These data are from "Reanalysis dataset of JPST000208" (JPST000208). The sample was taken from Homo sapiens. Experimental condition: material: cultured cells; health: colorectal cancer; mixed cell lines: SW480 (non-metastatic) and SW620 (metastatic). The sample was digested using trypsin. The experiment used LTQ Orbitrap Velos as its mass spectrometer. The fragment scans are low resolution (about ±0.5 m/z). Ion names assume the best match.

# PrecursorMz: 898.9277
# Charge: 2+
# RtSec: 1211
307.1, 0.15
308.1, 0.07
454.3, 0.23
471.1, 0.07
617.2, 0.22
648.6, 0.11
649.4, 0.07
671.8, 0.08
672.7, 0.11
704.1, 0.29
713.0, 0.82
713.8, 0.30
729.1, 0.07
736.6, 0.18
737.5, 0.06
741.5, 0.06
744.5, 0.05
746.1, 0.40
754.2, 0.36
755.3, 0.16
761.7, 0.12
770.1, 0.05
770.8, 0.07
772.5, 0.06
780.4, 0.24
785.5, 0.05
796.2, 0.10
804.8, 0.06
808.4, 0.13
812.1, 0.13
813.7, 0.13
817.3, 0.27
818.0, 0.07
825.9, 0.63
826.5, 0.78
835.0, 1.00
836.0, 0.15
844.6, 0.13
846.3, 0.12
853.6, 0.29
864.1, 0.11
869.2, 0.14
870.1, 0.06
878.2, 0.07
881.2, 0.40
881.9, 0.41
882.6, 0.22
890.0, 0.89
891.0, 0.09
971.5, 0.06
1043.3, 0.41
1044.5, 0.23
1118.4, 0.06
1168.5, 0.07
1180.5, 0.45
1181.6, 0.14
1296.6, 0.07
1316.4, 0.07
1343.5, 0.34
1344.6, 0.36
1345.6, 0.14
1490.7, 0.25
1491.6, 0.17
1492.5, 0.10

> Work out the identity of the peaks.
307.1 (y2+) | 454.3 (y3+) | 617.2 (y4+) | 648.6 (y9++) | 713.0 (y10++) | 746.1 (b12++) | 754.2 (y5+) | 755.3 (y5+ 13C) | 785.5 (b7+) | 804.8 (y12-H2O++) | 813.7 (y12++) | 825.9 (b13++) | 890.0 (p-H2O++) | 1043.3 (b9+) | 1044.5 (b9+ 13C) | 1168.5 (y8+) | 1180.5 (b10+) | 1181.6 (b10+ 13C) | 1296.6 (y9+) | 1343.5 (b11+) | 1490.7 (b12+) | 1491.6 (b12+ 13C)

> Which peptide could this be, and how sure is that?
1) GLSDKQREEHYFC[+57.0215]K [almost certain]

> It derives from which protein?
ADP-ribose glycohydrolase MACROD1 (MACROD1, Q9BQ69), residues 104 to 117.

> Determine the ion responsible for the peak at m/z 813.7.
At m/z 813.7 the ion is y12++, which denotes the last 12 residues (SDKQREEHYFCK), charge 2+.